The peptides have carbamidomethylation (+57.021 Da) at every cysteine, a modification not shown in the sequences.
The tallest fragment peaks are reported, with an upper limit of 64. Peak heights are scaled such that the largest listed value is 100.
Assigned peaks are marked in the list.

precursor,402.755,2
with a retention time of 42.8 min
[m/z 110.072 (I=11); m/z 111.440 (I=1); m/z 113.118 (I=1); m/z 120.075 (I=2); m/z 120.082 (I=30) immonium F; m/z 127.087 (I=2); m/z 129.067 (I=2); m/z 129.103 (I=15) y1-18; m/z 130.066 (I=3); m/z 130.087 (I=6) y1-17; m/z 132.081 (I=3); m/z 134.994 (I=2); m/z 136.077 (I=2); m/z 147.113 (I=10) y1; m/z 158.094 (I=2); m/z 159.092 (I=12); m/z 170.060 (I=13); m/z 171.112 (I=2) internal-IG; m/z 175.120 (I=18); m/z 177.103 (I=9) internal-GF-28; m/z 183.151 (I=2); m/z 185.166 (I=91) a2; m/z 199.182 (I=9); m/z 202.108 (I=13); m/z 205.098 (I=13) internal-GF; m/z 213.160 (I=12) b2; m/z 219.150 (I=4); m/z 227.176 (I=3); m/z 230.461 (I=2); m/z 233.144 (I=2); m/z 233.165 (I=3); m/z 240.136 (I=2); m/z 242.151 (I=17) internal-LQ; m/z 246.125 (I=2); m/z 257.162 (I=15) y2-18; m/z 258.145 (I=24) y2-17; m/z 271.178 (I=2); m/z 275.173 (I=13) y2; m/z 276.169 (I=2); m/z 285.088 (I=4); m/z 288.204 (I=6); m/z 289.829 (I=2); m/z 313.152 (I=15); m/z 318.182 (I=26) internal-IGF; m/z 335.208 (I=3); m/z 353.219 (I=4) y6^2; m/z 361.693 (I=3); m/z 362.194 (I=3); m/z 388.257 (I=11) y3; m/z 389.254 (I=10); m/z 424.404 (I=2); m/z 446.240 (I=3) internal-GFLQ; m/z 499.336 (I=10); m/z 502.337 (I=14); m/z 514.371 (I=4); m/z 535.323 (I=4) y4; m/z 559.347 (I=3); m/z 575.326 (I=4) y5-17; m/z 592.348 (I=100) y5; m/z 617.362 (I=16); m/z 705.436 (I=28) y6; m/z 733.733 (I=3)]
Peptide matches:
1) VIGFLQK: 99%
Modified residues: none; Elemental formula: C39H65N9O9; Theoretical neutral mass: 803.4905 Da; Explained intensity: 67%; Precursor neutral mass: 803.495 Da; Order not shown by the fragments: none

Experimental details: Sample: Homo sapiens. Digestion of the proteins employed trypsin. How were the ions fragmented? By HCD.